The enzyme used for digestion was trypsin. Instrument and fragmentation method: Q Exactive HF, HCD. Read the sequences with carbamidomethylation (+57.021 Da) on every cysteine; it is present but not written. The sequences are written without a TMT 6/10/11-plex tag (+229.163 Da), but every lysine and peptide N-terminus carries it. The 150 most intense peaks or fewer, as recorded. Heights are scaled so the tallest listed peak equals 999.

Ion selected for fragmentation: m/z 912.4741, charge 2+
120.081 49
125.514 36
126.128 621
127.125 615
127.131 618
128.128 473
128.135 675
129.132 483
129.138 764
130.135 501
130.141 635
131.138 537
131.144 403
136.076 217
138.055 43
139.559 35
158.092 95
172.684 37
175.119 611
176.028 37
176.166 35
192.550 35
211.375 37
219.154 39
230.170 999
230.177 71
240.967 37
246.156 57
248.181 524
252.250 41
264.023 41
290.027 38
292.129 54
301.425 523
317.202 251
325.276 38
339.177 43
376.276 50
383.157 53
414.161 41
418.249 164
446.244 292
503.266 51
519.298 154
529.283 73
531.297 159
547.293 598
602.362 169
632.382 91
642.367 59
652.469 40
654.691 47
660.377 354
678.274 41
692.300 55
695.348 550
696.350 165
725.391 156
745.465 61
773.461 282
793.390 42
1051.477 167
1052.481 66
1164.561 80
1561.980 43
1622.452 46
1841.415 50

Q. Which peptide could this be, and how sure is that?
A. SETILPSGDGTYQAR
Assignment confidence: 99%

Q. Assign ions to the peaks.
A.
230.170	intact tag
129.138	reporter ion
128.135	reporter ion
130.141	reporter ion
126.128	reporter ion
127.131	reporter ion
127.125	reporter ion
175.119	y1
547.293	b3
695.348	y6
131.138	reporter ion
130.135	reporter ion
129.132	reporter ion
128.128	reporter ion
131.144	reporter ion
660.377	b4
446.244	b2
773.461	b5
317.202	b1
136.076	imm. Y
1051.477	y10
696.350	y6 iso1
418.249	a2
519.298	a3
158.092	y1-NH3
632.382	a4
1164.561	y11
529.283	b3-H2O
1052.481	y10 iso1
745.465	a5
642.367	b4-H2O
246.156	y2
292.129	int. YQ
414.161	int. PSGDG